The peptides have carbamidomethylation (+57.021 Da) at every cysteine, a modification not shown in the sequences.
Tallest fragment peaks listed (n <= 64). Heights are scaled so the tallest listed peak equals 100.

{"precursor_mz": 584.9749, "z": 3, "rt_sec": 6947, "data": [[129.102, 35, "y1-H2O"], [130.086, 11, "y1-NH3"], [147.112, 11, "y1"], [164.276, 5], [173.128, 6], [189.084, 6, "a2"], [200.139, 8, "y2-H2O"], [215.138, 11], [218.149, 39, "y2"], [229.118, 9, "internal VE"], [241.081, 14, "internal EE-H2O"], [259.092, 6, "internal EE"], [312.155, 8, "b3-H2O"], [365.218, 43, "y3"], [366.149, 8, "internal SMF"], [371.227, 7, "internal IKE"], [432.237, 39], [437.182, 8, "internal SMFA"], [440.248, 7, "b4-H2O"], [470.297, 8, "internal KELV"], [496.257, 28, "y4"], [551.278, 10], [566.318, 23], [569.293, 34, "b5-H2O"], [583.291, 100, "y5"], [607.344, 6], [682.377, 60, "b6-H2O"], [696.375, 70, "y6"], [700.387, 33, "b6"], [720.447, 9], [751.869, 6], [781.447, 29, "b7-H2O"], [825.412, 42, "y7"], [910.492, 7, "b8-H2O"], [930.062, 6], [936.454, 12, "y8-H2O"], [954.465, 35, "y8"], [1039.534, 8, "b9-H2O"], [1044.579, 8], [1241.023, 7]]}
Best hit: ESIKELVEELSMFAK 50% or ESLKELVEELSMFAK 50%
The sequence fits with Ile and with Leu.
Precursor neutral mass: 1751.903 Da

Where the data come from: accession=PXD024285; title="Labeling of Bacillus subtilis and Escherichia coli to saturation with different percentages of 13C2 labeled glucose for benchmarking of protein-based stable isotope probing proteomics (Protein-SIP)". The study covers Escherichia coli and Bacillus subtilis subsp. subtilis 6051-HGW. Conditions of this sample: strain: ATCC 6051; material: cells; medium: Bacillus minimal medium with glucose; treatment: glucose-2-13C labeling; dose: 0% 13C2 glucose (natural abundance). The protease used was trypsin. MS instrument: Q Exactive Plus | fragmentation: HCD.